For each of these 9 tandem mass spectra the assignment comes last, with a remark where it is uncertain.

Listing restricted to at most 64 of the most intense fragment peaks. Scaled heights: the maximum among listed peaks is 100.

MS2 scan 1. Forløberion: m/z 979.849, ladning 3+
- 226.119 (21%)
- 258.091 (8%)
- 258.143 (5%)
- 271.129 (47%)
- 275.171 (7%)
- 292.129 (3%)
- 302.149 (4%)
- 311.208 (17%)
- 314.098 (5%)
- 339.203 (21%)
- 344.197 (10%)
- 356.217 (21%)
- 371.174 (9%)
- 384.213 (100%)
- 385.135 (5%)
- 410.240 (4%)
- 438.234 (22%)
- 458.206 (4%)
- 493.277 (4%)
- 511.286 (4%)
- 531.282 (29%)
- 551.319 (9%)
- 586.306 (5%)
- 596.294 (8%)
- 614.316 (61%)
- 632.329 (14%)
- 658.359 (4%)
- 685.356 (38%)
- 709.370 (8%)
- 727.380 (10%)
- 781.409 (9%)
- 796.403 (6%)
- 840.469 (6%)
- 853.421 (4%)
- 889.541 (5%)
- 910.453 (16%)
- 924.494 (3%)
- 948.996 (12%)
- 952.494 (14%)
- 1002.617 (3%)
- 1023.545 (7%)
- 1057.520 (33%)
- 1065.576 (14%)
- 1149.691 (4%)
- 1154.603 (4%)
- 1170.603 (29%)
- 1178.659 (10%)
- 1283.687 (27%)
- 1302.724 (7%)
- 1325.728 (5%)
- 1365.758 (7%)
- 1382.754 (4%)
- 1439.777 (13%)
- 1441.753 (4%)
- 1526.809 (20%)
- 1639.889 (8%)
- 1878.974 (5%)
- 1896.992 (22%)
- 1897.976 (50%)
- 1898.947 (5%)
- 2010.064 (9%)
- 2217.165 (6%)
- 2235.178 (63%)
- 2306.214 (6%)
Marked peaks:
  384.213 b_3
  2235.178 y_20
  614.316 b_5-H2O
  271.129 b_2
  685.356 b_6-H2O
  1057.520 y_8
  531.282 b_4
  1170.603 y_9
  1283.687 y_10
  1896.992 y_16
  438.234 y_3
  226.119 internal-APG
  339.203 internal-PGAL
  356.217 a_3
  1526.809 y_13
  910.453 y_7
  632.329 b_5
  1439.777 y_12
  948.996 y_16++
  2010.064 y_17
  551.319 y_4
  781.409 y_6
  371.174 internal-LPC(+57.02)
  258.091 internal-PC(+57.02)
  1639.889 y_14
  1023.545 b_10-H2O
  275.171 y_2
  2306.214 y_21
  2217.165 y_20-H2O
  258.143 y_2-NH3
  1878.974 y_16-H2O
  1382.754 y_11
  458.206 internal-PC(+57.02)LS
  292.129 internal-YQ
Likeliest peptide: (+27.99)-ELLFTAPGALPC(+57.02)LSGVILFEETLYQK
Conf.: highly likely, 90%
Molecular formula: C137H213N29O40S
Bonds covered: 19 of 25
Neutral mass: 2936.525 Da

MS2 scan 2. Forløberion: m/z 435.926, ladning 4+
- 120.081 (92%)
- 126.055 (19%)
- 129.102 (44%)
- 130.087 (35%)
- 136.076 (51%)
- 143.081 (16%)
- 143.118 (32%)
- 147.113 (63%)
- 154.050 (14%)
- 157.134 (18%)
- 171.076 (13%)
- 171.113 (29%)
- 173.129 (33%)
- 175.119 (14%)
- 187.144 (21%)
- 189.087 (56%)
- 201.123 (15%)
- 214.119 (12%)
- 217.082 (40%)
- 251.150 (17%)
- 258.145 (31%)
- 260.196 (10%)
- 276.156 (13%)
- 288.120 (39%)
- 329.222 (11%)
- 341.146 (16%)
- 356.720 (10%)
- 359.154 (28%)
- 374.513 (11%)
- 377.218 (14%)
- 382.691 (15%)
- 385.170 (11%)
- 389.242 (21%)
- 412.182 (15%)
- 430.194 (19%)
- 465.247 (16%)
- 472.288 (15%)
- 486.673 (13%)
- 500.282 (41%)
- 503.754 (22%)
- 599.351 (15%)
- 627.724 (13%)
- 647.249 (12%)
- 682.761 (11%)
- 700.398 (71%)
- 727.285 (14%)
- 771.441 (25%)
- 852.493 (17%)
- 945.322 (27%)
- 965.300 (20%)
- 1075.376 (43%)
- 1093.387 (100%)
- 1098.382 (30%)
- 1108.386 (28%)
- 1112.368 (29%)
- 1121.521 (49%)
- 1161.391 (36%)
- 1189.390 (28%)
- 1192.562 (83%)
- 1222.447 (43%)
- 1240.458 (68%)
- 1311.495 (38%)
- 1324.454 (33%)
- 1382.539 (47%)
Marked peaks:
  1093.387 y_9
  120.081 imm F
  1240.458 y_10
  147.113 y_1
  189.087 a_2
  136.076 imm Y
  1382.539 y_12
  129.102 y_1-H2O
  1075.376 y_9-H2O
  1222.447 y_10-H2O
  217.082 b_2
  288.120 b_3
  1311.495 y_11
  1161.391 a_12
  130.087 y_1-NH3
  258.145 y_2-H2O
  1189.390 b_12
  359.154 b_4
  389.242 y_3
  430.194 b_5
  143.081 internal-AA
  341.146 b_4-H2O
  412.182 b_5-H2O
  727.285 y_13++
  276.156 y_2
  647.249 y_11-H2O++
  214.119 internal-AAA
  682.761 y_12-H2O++
Likeliest peptide: SEAAAAFGNDGC(+57.02)YLEK + a calcium ion in place of two protons (+37.947 Da) (site open)
Conf.: highly likely, 90%
Neutral mass: 1739.675 Da

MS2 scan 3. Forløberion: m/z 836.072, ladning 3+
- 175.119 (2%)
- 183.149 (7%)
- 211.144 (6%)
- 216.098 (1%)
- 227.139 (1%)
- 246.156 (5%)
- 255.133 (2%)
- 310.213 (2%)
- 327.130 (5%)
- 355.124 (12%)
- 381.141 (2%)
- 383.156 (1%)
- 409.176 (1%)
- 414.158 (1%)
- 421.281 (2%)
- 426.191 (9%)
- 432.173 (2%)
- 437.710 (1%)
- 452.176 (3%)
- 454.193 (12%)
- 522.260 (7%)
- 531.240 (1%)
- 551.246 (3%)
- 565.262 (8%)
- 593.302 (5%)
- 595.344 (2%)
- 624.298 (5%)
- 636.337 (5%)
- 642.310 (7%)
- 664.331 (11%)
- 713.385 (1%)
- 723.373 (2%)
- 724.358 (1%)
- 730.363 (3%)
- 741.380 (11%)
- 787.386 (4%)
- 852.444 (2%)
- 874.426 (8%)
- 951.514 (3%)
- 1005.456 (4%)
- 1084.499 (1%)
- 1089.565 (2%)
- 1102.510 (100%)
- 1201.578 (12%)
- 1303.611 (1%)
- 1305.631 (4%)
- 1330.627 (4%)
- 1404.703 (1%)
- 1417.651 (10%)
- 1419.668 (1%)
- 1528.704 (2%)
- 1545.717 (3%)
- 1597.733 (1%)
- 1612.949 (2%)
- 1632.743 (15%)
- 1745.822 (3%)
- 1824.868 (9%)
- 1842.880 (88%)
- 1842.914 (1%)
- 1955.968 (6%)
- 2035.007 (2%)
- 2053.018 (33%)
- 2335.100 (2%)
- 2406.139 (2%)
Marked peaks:
  1102.510 y_10
  1842.880 y_17
  2053.018 y_19
  1632.743 y_15
  454.193 b_5
  1201.578 y_11
  355.124 internal-AN(-17.03)GE
  664.331 b_7
  1417.651 y_13
  1824.868 y_17-H2O
  642.310 internal-PLSQSE
  183.149 internal-PL-CO
  211.144 internal-PL
  1955.968 y_18
  593.302 y_5
  246.156 y_2
  636.337 a_7
  787.386 y_7
  1305.631 b_13
  1330.627 y_12
  1005.456 y_9
  1745.822 y_16
  551.246 b_6
  730.363 y_6
  1545.717 y_14
  2035.007 y_19-H2O
  432.173 internal-SQSE
  381.141 internal-N(-17.03)GEP
  175.119 y_1
  1089.565 b_11
  421.281 internal-PLPL
  1084.499 y_10-H2O
  1404.703 b_14
  216.098 internal-SQ
  437.710 y_8++
Likeliest peptide: VAN(-17.03)GEPLPLSQSEVPMSGHAFEAR
Conf.: more likely than not, 70%
Lower-ranked matches: another sequence or form - less likely, 30%
Neutral mass: 2505.194 Da

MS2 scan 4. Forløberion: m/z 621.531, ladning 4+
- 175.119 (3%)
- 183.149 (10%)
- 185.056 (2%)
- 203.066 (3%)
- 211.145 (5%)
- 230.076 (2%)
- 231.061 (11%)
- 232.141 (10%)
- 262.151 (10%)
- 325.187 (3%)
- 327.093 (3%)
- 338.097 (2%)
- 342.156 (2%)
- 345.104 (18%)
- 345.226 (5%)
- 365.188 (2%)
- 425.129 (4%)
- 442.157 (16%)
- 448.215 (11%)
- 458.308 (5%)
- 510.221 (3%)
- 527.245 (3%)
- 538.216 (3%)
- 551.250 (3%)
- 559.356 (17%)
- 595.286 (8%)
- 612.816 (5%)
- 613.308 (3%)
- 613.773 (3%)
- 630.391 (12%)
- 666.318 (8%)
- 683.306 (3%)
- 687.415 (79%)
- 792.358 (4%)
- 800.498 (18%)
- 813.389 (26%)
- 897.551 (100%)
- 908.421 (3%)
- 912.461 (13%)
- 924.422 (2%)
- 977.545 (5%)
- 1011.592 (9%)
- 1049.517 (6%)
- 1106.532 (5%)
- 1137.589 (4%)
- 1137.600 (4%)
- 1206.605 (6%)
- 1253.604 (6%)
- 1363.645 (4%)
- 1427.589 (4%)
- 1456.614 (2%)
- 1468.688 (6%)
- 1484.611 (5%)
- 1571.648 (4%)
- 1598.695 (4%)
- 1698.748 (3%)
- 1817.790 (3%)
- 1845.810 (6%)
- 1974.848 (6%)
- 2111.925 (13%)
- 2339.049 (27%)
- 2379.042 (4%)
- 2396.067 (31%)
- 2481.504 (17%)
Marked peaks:
  813.389 y_7
  912.461 y_8
  448.215 y_4
  262.151 y_2
  595.286 y_5
  666.318 y_6
  1468.688 y_13
  1049.517 y_9
  1253.604 y_11
  1106.532 y_10
  792.358 y_14++
  1571.648 b_15
  1363.645 y_12-H2O
  175.119 y_1
  1817.790 b_17
  230.076 b_3
Likeliest peptide: (+27.99)-SGGGIHEFSDSQFGHVFAFGESR
Conf.: about even, 45%
Lower-ranked matches: SGGGIHEFS(+27.99)DSQFGHVFAFGESR - less likely, 30%; S(+27.99)GGGIHEFSDSQFGHVFAFGESR - less likely, 5%; another sequence or form - less likely, 20%
Neutral mass: 2482.095 Da

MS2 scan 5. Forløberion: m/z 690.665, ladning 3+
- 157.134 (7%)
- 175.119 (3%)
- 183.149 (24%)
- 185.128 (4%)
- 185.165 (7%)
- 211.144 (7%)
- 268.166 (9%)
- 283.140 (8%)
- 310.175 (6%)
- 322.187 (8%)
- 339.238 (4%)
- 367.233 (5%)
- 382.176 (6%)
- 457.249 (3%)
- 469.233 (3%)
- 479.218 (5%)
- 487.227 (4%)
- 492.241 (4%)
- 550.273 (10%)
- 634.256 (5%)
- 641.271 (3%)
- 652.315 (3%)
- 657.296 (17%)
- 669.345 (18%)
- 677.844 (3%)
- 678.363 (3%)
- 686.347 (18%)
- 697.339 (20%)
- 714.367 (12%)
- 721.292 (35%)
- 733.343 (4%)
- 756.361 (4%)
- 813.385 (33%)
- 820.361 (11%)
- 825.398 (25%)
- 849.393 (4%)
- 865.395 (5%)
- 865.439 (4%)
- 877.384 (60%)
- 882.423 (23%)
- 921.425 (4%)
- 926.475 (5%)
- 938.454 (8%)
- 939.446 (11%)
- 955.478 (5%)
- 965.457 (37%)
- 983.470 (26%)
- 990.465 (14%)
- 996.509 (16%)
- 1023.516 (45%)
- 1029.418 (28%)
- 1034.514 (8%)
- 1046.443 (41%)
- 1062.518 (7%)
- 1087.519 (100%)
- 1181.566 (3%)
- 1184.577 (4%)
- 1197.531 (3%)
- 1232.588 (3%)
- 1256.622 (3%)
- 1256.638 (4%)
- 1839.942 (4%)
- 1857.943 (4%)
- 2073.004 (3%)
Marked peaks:
  1087.519 y_10
  877.384 y_8
  1023.516 y_10-CH4SO
  965.457 b_10-H2O
  721.292 y_6
  813.385 y_8-CH4SO
  983.470 b_10
  825.398 b_8
  183.149 internal-PI-CO
  882.423 b_9
  697.339 b_7
  669.345 a_7
  657.296 y_6-CH4SO
  990.465 y_9
  820.361 y_7
  550.273 b_6
  268.166 internal-PIG
  322.187 b_3
  211.144 internal-PI
  1062.518 b_11-H2O
  157.134 a_2
  634.256 y_5
  367.233 internal-PIGV
  865.395 b_9-NH3
  955.478 a_10
  492.241 b_10++
  756.361 y_7-CH4SO
  487.227 y_4
  185.128 b_2
  175.119 y_1
Likeliest peptide: AIHGGNFQGTPIGVSM(+15.99)D(-18.01)NTR
Conf.: more likely than not, 75%
Lower-ranked matches: AIHGGNFQGTPIGVSM(+15.99)DNT(-18.01)R - less likely, 10%
Neutral mass: 2068.973 Da

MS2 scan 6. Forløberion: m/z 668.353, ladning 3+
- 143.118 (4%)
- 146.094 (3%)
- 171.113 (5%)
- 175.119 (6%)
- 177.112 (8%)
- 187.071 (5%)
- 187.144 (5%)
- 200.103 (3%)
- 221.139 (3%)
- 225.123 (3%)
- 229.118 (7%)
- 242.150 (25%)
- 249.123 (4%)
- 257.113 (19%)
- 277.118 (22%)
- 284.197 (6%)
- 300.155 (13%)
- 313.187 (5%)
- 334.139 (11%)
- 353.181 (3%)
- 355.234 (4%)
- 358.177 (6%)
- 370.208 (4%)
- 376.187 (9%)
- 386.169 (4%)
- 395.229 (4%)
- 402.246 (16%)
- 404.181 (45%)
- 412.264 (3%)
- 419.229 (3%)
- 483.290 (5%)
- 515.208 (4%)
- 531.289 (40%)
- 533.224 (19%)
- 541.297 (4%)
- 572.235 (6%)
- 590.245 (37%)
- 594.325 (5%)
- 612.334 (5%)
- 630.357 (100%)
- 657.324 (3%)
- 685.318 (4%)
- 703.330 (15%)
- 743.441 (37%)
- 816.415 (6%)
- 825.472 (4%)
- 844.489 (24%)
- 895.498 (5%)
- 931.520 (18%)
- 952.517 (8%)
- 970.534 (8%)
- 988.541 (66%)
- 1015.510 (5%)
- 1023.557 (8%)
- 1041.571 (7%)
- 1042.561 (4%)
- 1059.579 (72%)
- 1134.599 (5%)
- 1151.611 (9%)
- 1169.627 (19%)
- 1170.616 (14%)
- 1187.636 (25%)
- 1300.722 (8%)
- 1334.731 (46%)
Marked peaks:
  630.357 y_5
  1059.579 y_10
  988.541 y_9
  404.181 b_3
  531.289 y_4
  743.441 y_6
  590.245 b_5
  1187.636 y_11
  242.150 internal-LQ
  844.489 y_7
  277.118 internal-FE
  257.113 b_2
  533.224 b_4
  1169.627 y_11-H2O
  931.520 y_8
  402.246 y_3
  703.330 b_6
  1170.616 y_11-NH3
  300.155 internal-EGI
  334.139 internal-FEG
  376.187 a_3
  970.534 y_9-H2O
  1300.722 y_12
  1041.571 y_10-H2O
  229.118 a_2
  175.119 y_1
  572.235 b_5-H2O
  284.197 internal-GIL
  816.415 b_7
  313.187 internal-LQA
  1015.510 b_9
  171.113 internal-GI
  594.325 y_11++
  187.071 internal-EG
  249.123 internal-FE-CO
  1042.561 y_10-NH3
  386.169 b_3-H2O
  685.318 b_6-H2O
  143.118 internal-GI-CO
  355.234 internal-ILQ
  515.208 b_4-H2O
  370.208 internal-LQAG
  200.103 internal-QA
Likeliest peptide: (+27.99)-DLFEGILQAGSTIVENLR
Conf.: more likely than not, 80%
Lower-ranked matches: another sequence or form - less likely, 20%
Neutral mass: 2002.037 Da

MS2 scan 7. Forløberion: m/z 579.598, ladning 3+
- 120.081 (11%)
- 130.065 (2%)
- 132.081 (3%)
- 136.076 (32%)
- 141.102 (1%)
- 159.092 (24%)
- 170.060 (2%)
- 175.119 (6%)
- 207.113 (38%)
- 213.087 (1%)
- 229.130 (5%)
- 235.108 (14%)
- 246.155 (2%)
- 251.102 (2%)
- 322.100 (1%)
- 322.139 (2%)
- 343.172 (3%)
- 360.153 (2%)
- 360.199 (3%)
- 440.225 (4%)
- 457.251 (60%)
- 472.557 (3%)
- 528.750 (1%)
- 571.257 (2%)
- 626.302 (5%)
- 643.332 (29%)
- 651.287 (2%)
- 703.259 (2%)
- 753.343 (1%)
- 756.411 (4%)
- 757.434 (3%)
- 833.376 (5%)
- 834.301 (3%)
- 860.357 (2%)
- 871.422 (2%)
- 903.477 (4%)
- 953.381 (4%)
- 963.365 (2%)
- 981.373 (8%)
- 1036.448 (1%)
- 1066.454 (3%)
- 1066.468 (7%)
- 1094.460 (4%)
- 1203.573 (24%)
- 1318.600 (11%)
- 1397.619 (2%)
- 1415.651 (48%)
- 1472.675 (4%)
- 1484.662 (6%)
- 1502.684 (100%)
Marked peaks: nothing assigned
Likeliest peptide: unidentified
Neutral mass: 1735.772 Da

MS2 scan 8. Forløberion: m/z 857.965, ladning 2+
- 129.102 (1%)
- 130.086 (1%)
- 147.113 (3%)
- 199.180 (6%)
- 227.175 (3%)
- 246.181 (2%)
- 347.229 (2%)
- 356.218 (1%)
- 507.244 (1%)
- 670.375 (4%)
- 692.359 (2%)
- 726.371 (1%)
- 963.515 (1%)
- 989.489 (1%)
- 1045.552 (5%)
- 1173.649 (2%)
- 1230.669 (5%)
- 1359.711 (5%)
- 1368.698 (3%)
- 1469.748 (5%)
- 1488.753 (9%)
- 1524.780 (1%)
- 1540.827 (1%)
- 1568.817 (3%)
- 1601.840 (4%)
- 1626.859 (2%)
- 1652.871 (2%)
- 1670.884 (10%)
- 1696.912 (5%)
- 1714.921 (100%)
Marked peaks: nothing assigned
Likeliest peptide: unidentified
Neutral mass: 1713.915 Da

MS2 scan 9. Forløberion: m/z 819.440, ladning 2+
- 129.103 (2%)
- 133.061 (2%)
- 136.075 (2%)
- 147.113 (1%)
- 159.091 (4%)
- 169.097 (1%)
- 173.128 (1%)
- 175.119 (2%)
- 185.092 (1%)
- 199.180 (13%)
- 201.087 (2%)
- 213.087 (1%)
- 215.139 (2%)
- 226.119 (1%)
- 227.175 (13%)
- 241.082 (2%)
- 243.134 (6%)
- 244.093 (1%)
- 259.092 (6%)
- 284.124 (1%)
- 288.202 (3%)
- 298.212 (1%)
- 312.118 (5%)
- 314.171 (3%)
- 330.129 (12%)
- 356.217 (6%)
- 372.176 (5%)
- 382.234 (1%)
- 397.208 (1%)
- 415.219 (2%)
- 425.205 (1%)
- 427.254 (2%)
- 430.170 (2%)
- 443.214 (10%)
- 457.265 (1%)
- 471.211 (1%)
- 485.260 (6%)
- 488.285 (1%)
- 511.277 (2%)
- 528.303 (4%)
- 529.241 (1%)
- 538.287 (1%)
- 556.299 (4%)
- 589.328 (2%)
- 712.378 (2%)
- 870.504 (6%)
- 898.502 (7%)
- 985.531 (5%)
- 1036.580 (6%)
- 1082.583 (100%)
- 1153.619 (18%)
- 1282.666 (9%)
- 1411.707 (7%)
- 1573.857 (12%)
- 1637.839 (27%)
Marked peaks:
  1082.583 y_10
  1153.619 y_11
  199.180 a_2
  227.175 b_2
  330.129 internal-EEA
  443.214 internal-LEEA
  1282.666 y_12
  1411.707 y_13
  356.217 b_3
  485.260 b_4
  870.504 y_8
  243.134 internal-LE
  259.092 internal-EE
  312.118 internal-EEA-H2O
  372.176 internal-LEE
  985.531 y_9
  528.303 a_5
  556.299 b_5
  314.171 internal-AEL
  288.202 y_2
  415.219 internal-LTAE
  175.119 y_1
  589.328 y_5
  241.082 internal-EE-H2O
  201.087 internal-EA
  215.139 internal-LT
  284.124 internal-APS(+27.99)
  488.285 y_4
  213.087 internal-PS(+27.99)
  185.092 internal-PS(+27.99)-CO
  538.287 b_5-H2O
  457.265 a_4
  397.208 internal-S(+27.99)PAL
  169.097 internal-AP
Likeliest peptide: LLEEAPS(+27.99)PALTAELR
Conf.: highly likely, 85%
Lower-ranked matches: another sequence or form - less likely, 15%
Molecular formula: C72H120N18O25
Bonds covered: 10 of 14
Neutral mass: 1636.865 Da

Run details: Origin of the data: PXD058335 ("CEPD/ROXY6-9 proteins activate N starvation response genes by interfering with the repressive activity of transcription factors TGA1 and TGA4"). Sample origin: Arabidopsis thaliana. The peptides come from proteins digested with trypsin. Note that the instrument was Q Exactive HF. Fragments with a clear isotope pattern were recalculated as singly charged ions.